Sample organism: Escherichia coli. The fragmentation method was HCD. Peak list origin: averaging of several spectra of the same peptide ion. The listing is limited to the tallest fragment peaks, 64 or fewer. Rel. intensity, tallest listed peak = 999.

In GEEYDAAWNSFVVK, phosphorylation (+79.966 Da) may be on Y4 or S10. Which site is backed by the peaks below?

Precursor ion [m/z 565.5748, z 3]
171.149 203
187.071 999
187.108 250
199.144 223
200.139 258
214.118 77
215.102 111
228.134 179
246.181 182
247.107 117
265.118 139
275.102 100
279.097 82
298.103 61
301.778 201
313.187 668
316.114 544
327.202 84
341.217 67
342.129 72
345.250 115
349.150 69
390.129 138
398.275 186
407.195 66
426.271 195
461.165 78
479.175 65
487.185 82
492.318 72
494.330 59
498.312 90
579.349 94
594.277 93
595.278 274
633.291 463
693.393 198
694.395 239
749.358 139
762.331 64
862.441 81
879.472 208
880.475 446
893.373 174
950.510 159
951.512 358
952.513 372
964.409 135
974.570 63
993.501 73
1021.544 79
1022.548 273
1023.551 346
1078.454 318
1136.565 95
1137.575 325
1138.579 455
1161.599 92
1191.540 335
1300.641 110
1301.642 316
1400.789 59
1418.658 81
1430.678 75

Supporting ion data: y6 at 693.393, y7 at 879.472 and y8 at 950.510. Fit: Y4, not S10. The modification is located at Y4, i.e. GEEY(+79.97)DAAWNSFVVK.

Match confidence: secure
Fragment annotation:
mz,ion
187.071,b2
246.181,y2
298.103,b3-H2O
316.114,b3
345.250,y3
349.150,int(NSF)
492.318,y4
579.349,y5
693.393,y6
862.441,y7-NH3
879.472,y7
950.510,y8
1021.544,y9
1136.565,y10